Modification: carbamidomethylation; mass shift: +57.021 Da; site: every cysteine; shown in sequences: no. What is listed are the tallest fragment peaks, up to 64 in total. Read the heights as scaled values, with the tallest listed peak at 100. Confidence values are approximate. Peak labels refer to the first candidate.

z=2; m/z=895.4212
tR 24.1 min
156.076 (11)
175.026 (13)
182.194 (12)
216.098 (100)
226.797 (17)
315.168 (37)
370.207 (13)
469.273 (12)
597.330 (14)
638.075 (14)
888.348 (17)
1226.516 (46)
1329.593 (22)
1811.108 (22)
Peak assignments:
156.076: y1 +H
370.207: y3 +TI
469.273: y4 +V
597.330: y6 +GA
216.098: b2 +SQ
315.168: b3 +V
Shortlist: {"SQVFSTADDNQGAVTIH": 0.90}
PTMs: none; Chemical formula: C75H116N22O29; Share of listed intensity explained: 53%; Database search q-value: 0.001; Neutral mass: 1788.828 Da; Peptide ends: one end was not made by the enzyme

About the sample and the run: Digestion: trypsin. Which instrument? Orbitrap Exploris 240.